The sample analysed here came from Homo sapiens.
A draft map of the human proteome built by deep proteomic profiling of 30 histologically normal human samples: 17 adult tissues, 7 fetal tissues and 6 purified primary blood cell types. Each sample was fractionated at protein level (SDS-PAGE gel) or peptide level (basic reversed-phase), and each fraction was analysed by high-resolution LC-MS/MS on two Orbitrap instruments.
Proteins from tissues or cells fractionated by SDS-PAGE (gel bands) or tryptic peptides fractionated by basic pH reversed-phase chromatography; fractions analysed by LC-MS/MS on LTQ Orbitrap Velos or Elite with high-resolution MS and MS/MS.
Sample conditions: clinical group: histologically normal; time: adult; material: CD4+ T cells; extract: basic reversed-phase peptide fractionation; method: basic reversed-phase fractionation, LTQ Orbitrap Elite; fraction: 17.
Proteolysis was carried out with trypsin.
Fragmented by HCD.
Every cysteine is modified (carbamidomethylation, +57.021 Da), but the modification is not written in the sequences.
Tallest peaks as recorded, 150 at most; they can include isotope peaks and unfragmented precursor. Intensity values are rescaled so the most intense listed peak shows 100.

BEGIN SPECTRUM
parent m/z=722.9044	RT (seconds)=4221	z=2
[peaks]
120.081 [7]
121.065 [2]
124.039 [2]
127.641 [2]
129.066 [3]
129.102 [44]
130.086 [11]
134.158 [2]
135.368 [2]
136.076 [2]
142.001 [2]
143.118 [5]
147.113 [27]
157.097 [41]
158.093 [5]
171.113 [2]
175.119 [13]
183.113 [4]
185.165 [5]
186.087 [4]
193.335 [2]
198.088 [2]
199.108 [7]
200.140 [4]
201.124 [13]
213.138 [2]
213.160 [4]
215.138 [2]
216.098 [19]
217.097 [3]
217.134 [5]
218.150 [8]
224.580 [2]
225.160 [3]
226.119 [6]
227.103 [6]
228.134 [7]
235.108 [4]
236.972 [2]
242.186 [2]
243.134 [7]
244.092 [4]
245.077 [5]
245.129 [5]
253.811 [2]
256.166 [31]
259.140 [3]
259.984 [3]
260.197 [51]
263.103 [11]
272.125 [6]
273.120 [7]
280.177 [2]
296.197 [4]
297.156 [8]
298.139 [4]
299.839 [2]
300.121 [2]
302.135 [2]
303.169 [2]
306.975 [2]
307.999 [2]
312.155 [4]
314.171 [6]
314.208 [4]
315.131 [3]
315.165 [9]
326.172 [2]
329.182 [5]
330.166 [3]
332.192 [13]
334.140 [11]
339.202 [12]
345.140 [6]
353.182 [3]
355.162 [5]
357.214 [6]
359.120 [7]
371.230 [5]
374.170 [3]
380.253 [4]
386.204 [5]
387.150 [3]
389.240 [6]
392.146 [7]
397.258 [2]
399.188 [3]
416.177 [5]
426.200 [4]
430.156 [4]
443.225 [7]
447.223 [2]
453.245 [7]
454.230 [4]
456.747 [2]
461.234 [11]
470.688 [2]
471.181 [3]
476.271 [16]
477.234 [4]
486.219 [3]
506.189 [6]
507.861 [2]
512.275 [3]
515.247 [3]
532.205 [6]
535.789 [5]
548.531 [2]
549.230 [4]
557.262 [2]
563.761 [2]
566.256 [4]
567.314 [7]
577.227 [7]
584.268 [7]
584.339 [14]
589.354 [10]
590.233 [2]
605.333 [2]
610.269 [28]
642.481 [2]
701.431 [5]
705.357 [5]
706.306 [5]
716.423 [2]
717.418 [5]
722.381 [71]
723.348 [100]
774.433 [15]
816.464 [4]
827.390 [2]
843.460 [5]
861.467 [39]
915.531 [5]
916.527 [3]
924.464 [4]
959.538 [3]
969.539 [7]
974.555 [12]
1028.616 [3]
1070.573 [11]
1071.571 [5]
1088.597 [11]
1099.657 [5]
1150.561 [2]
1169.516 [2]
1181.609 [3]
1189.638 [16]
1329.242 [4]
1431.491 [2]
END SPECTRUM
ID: [Carbamyl]-LVTNLSGQLSELK
Assignment confidence: almost certain, 99%
Competing matches: nothing close
Calculated mass: 1443.7933 Da | Matched intensity: 47% | From protein: Inositol 1,4,5-trisphosphate-gated calcium channel ITPR1 (ITPR1, Q14643) | Protein positions: 2716-2728 | Species: Homo sapiens | Residues the ladder does not order: none
Ions assigned: y2 260.197, a1 129.102, b1 157.097, y8 861.467, b2 256.166, y1 147.113, int. TN 216.098, y11 1189.638, y4 476.271, y7 774.433, b5 584.339, int. VT 201.124, b3-H2O 339.202, y9 974.555, y10-H2O 1070.573, y10 1088.597, y1-NH3 130.086, y5 589.354, int. VTN 315.165, int. VTN-H2O 297.156, int. NL 228.134, b4-H2O 453.245, b5-NH3 567.314, b9 969.539, int. EL 243.134, int. SGQ 273.120, b3 357.214, y3 389.240, y10-H2O 2+ 535.789, int. LSGQ 386.204, y6 717.418, y3-H2O 371.230, int. GQ-CO 158.093, int. TNL 329.182, y10-H2O 13C 1071.571, y8-H2O 843.460, b4-NH3 454.230, int. NL-CO 200.140, int. GQ 186.087, int. VT-H2O 183.113, int. LSE-H2O 312.155, int. LSE 330.166, int. EL-CO 215.138, int. TN-H2O 198.088, y2-H2O 242.186